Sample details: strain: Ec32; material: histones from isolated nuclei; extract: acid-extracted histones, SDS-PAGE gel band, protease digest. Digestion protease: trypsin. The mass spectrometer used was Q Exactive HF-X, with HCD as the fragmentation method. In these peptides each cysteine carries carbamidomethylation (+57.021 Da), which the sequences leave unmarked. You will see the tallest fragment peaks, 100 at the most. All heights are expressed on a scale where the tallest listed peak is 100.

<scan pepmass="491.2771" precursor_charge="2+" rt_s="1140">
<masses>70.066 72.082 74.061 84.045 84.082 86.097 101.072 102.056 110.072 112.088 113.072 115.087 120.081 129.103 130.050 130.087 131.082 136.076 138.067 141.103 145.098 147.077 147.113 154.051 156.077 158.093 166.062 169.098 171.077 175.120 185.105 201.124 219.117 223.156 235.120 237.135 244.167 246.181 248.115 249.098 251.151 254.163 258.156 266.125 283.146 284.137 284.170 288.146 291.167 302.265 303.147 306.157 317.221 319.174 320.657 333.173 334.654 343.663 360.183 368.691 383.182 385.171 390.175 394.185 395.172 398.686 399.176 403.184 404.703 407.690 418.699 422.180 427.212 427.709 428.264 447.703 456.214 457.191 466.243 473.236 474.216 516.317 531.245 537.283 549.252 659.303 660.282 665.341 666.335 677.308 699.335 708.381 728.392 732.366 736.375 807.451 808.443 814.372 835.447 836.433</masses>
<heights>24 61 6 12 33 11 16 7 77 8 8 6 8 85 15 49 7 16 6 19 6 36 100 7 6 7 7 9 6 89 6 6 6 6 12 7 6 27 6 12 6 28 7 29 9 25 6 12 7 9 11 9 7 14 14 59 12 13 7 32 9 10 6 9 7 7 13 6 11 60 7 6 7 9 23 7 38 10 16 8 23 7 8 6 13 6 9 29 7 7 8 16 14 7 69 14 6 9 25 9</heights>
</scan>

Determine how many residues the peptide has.
9 residues in total.

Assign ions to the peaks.
147.113 [y1 +K] | 246.181 [y2 +V] | 317.221 [y3 +A] | 516.317 [y5 +AQ] | 728.392 [y7 +PD] | 254.163 [b2 +PR] | 466.243 [b4 +PD] | 537.283 [b5 +A] | 665.341 [b6 +Q] | 333.173 [b6^2+] | 736.375 [b7 +A] | 368.691 [b7^2+] | 835.447 [b8 +V] | 129.103 [y1-18] | 130.087 [y1-17] | 237.135 [b2-17] | 360.183 [b7-17^2+] | 708.381 [a7] | 807.451 [a8] | 70.066 [immonium P] | 72.082 [immonium V] | 84.045 [immonium Q-17] | 84.082 [immonium K-17] | 101.072 [immonium Q] | 112.088 [immonium R-17]

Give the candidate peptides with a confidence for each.
PRPDAQAVK [99%]

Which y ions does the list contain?
y1, y2, y3, y5 and y7.